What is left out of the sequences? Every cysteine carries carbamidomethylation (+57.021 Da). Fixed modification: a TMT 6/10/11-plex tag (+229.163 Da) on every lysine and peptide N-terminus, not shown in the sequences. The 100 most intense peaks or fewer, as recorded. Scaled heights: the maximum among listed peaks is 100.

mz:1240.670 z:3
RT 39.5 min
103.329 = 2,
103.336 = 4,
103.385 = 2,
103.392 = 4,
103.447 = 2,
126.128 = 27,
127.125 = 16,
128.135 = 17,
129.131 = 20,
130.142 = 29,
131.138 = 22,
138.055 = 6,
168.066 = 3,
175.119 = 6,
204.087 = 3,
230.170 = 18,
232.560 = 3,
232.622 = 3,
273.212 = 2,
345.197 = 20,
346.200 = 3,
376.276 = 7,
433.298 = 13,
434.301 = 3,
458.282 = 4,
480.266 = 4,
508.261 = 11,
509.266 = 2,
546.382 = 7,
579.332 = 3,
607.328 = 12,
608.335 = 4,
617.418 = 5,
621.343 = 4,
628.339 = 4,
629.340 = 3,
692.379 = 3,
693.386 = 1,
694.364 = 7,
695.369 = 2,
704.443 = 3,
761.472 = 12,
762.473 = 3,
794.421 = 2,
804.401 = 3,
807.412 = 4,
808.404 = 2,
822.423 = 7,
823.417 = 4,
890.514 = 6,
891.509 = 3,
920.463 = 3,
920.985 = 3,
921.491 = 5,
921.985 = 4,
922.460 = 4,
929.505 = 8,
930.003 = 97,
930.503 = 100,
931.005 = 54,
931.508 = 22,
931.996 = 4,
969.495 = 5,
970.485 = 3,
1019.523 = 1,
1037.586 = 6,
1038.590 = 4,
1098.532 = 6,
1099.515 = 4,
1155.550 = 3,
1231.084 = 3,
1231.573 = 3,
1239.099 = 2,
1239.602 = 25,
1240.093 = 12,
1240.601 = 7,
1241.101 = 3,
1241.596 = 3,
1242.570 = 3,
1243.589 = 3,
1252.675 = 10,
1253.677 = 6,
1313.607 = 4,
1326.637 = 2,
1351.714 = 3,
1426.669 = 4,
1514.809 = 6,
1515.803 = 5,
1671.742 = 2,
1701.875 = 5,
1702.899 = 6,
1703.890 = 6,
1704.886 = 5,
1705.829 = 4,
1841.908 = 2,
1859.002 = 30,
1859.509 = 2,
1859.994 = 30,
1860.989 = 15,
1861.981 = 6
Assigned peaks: y1 +K at 376.276, y2 +G at 433.298, y3 +L at 546.382, y4 +A at 617.418, y6 +GS at 761.472, y7 +E at 890.514, y8 +F at 1037.586, y10 +SQ at 1252.675, y12 +YV at 1514.809, b1 +D at 345.197, b2 +L at 458.282, whole tag at 230.170, reporter at 126.128, reporter at 127.125, reporter at 128.135, reporter at 129.131, reporter at 130.142, reporter at 131.138, b1 isotope at 346.200, y2 isotope at 434.301, y6 isotope at 762.473, y7 isotope at 891.509, y8 isotope at 1038.590, y10 isotope at 1253.677, y12 isotope at 1515.803
Putative peptide: DLATVYVDVLKDSGRDYVSQFEGSALGK [fairly high, 90%]
Theoretical neutral mass: 3719.0026 Da; From protein: Apolipoprotein A-I (APOA1, P02647); Organism: Homo sapiens; Observed mass: 3718.988 Da; Residues the ladder does not order: A3-D16, Y17-V18, S19-Q20, G23-S24

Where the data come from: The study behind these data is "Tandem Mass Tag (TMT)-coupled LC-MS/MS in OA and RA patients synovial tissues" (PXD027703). The sample under study is from Homo sapiens. Experimental condition: run type: fraction series; material: synovial tissue; mixed groups: rheumatoid arthritis pools and osteoarthritis pools; extract: high pH reversed-phase peptide fraction. Digestion protease: trypsin. Instrument = Q Exactive; fragmentation = HCD.